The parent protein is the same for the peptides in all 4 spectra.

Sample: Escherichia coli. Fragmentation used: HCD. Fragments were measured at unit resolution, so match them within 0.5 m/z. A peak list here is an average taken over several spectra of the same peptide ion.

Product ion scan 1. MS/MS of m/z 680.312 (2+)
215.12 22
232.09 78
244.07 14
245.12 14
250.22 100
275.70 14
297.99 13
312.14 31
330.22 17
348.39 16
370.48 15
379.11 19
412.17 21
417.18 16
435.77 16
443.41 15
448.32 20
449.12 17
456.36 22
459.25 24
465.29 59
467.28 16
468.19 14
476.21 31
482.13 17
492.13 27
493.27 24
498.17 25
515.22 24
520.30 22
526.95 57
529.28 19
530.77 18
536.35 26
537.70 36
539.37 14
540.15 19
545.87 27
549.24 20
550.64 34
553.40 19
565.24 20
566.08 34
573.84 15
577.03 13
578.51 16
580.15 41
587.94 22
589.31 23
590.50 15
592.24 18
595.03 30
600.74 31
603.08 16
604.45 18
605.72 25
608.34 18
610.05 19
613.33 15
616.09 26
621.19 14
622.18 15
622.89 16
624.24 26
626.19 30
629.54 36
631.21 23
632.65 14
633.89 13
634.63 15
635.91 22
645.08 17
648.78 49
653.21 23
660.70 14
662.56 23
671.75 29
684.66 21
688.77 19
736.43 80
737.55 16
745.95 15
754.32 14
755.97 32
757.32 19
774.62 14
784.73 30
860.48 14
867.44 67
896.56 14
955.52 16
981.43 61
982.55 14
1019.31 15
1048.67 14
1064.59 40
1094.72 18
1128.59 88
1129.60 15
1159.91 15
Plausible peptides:
1. AC[Carbamidomethyl]M[Oxidation]NMGTL[Label:13C(6)]SGAPK: firm, 99%
Interpreted peaks: b(2) at 232.09; y(2) at 244.07; b(3) at 379.11; y(5) at 459.25; b(4)-NH3 at 476.21; y(6) at 578.51; b(5) at 624.24; y(8) at 736.43; y(8) 13C at 737.55; y(9) at 867.44; y(10) at 981.43; y(10) 13C at 982.55; y(11) at 1128.59; y(11) 13C at 1129.60

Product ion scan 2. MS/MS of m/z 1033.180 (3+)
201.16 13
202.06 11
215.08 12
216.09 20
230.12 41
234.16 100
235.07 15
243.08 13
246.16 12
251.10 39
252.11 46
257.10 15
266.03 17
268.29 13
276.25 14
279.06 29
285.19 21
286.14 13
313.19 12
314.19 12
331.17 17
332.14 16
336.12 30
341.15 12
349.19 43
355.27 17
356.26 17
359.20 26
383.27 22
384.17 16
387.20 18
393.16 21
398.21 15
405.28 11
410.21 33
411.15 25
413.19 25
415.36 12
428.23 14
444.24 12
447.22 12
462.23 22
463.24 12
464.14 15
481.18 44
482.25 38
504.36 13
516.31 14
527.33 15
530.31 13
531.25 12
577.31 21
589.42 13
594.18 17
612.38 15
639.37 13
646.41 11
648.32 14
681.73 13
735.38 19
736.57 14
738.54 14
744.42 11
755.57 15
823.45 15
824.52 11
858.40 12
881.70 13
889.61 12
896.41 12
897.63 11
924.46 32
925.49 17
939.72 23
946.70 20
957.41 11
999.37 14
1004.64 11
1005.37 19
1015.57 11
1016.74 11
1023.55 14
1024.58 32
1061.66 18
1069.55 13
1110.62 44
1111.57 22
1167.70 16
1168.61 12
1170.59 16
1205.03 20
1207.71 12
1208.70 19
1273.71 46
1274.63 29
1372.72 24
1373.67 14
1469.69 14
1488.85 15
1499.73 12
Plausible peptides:
1. DNPTALFHQLC[Carbamidomethyl]GDRPATLLLESADIDSK: firm, 98%
Interpreted peaks: b(2) at 230.12; y(2) at 234.16; y(3)-H2O at 331.17; y(3) at 349.19; b(4)-H2O at 410.21; b(4) at 428.23; y(4)-H2O at 444.24; y(4) at 462.23; b(5)-H2O at 481.18; y(5) at 577.31; b(6) at 612.38; y(6) at 648.32; y(7) at 735.38; b(8) at 896.41; y(25)^3 at 924.46; b(18)^2 at 1004.64; b(9) at 1024.58; b(13) at 1469.69

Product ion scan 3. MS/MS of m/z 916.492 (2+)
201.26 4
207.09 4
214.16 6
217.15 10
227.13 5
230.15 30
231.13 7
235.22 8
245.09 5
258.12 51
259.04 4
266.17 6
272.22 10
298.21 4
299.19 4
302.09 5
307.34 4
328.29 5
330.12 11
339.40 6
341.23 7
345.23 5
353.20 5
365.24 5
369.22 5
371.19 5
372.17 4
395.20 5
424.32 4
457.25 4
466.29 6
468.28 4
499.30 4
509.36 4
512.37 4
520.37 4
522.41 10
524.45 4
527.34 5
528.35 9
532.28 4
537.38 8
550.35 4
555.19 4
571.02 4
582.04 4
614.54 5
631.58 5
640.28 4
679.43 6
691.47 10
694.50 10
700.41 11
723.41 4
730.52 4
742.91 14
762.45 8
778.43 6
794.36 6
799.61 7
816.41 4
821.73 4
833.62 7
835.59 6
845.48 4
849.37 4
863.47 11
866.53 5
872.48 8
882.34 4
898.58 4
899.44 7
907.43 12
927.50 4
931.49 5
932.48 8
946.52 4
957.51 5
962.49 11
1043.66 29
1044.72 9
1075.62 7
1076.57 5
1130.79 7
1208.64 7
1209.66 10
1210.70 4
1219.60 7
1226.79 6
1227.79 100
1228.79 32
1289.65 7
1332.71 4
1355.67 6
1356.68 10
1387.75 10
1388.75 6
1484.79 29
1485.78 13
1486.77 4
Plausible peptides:
1. FSLPC[Carbamidomethyl]PSPLAAYYVL[Label:13C(6)]K: firm, 99%
Interpreted peaks: a(2) at 207.09; b(2)-H2O at 217.15; b(2) at 235.22; y(2) at 266.17; b(3)-H2O at 330.12; y(3) at 365.24; y(9)^2 at 522.41; y(4) at 528.35; y(5) at 691.47; y(12)^2 at 694.50; y(13)^2 at 742.91; y(6) at 762.45; y(7) at 833.62; precursor-H2O^2 at 907.43; y(8) at 946.52; y(9) at 1043.66; y(9) 13C at 1044.72; y(11)-H2O at 1209.66; y(11) at 1227.79; y(11) 13C at 1228.79; y(12) at 1387.75; y(12) 13C at 1388.75; y(13) at 1484.79; y(13) 13C at 1485.78

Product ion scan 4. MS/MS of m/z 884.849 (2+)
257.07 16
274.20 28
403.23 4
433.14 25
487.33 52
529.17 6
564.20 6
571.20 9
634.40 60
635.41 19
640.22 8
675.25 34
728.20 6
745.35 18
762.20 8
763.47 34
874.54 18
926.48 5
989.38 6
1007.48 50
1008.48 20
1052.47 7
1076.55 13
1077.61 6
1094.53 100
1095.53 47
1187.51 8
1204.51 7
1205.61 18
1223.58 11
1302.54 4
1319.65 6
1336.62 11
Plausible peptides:
1. C[Pyro-carbamidomethyl]EC[Carbamidomethyl]NQSDEEFGGVVR: firm, 99%
Interpreted peaks: y(2) at 274.20; b(3) at 433.14; y(5) at 487.33; b(4)-H2O at 529.17; y(6) at 634.40; y(6) 13C at 635.41; b(5) at 675.25; b(6)-NH3 or y(7)-H2O at 745.35; b(6) at 762.20; y(7) at 763.47; y(8)-H2O at 874.54; y(9) at 1007.48; y(9) 13C at 1008.48; y(10)-H2O at 1076.55; y(10)-H2O 13C at 1077.61; y(10) at 1094.53; y(10) 13C at 1095.53; y(11)-H2O at 1204.51; y(11)-NH3 at 1205.61; y(12)-NH3 at 1319.65; y(12) at 1336.62

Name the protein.
Anthranilate synthase component 1 (trpE, P00895).

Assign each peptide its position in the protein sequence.
DNPTALFHQLCGDRPATLLLESADIDSK (19-46), CECNQSDEEFGGVVR (236-250), FSLPCPSPLAAYYVLK (270-285), ACMNMGTLSGAPK (419-431).

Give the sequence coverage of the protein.
They cover 14% of the protein, 72 of its 520 residues.